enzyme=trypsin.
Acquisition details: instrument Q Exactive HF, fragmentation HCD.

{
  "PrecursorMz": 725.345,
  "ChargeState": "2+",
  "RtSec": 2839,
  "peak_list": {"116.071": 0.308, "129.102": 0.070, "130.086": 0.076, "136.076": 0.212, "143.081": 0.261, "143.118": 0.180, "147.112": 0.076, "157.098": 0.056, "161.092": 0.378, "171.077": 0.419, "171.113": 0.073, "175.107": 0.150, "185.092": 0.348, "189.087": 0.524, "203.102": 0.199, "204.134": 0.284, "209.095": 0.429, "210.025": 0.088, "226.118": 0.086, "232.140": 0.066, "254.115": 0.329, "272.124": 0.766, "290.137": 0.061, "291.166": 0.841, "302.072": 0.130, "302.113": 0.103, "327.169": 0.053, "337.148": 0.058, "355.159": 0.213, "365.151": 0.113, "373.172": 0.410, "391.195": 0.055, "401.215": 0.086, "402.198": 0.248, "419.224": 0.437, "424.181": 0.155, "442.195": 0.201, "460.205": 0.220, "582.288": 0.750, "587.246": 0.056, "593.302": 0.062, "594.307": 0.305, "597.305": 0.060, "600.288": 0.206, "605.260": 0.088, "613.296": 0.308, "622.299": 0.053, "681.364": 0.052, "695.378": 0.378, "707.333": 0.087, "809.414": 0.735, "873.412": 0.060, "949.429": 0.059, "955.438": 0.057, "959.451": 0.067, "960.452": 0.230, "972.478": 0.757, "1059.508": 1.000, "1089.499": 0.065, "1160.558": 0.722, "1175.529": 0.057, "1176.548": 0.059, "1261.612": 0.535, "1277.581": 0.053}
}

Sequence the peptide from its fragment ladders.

Precursor: m/z 725.345; charge: 2+; neutral mass: 1448.675 Da.

y series | from C-terminus | start H2O + H+ (19.018):
y1 147.112: +128.094 = K
y2 204.134: +57.022 = G
y3 291.166: +87.032 = S
y4 419.224: +128.058 = Q
y5 582.288: +163.064 = Y
y6 695.378: +113.090 = L/I
y7 809.414: +114.036 = N
y8 972.478: +163.064 = Y
y9 1059.508: +87.030 = S
y10 1160.558: +101.050 = T
y11 1261.612: +101.054 = T
MH+ exceeds the last y ion by 188.07, corresponding to a mass that would fit G + M, or S + T

Here is the b series, read from the N-terminus and starting from a proton (1.007):
b2 189.087: +188.080 = a mass that would fit G + M, or S + T
b3 290.137: +101.050 = T

The steps fix [188.080]TTSYNLYQSGK, where a mass stands for residues that they leave open. Any L could be I.

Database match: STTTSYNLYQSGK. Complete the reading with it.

ST weighs 188.080, for the gap of 188.080.
The whole peptide comes to 1448.678 Da, against 1448.675 measured.

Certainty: 99%
Matched peaks:
* 129.102 = y1-H2O
* 130.086 = y1-NH3
* 136.076 = Y immonium
* 147.112 = y1
* 161.092 = a2
* 171.077 = b2-H2O
* 175.107 = int TT-CO
* 185.092 = int TT-H2O
* 189.087 = b2
* 203.102 = int TT
* 204.134 = y2
* 272.124 = b3-H2O
* 290.137 = b3
* 291.166 = y3
* 373.172 = b4-H2O
* 391.195 = int YNL
* 401.215 = y4-H2O
* 402.198 = y4-NH3
* 419.224 = y4
* 460.205 = b5-H2O
* 582.288 = y5
* 622.299 = y11-H2O++
* 695.378 = y6
* 809.414 = y7
* 972.478 = y8
* 1059.508 = y9
* 1160.558 = y10
* 1261.612 = y11